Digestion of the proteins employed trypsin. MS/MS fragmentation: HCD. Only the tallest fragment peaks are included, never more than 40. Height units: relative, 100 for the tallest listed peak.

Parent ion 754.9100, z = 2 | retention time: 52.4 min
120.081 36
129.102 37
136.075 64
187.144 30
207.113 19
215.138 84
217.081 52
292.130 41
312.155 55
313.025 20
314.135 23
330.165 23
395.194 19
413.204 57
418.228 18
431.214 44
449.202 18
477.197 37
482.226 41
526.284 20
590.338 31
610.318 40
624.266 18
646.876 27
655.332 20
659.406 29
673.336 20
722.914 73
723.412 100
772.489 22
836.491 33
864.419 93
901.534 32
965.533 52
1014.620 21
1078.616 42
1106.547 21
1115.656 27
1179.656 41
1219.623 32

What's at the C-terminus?
K = lysine.

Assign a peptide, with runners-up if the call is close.
DTLTLEILKSTM[+15.9949]K (90%)

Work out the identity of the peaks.
129.102 = y1-18, 187.144 = int. TL-28, 215.138 = int. TL, 217.081 = b2, 312.155 = b3-18, 330.165 = b3, 395.194 = y3, 413.204 = b4-18, 418.228 = y4-64, 431.214 = b4, 482.226 = y4, 526.284 = b5-18, 590.338 = y10^2, 610.318 = y5, 646.876 = y11^2, 655.332 = b6-18, 659.406 = y6-64, 673.336 = b6, 722.914 = precursor-64^2, 723.412 = y6, 772.489 = y7-64, 836.491 = y7, 901.534 = y8-64, 965.533 = y8, 1014.620 = y9-64, 1078.616 = y9, 1179.656 = y10

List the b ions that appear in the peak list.
b2, b3, b4 and b6.

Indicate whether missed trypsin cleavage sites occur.
Cleavage was missed after K9, for a total of 1.

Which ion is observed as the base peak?
m/z 723.412: y6, the last 6 residues (LKSTMK), charge 1+.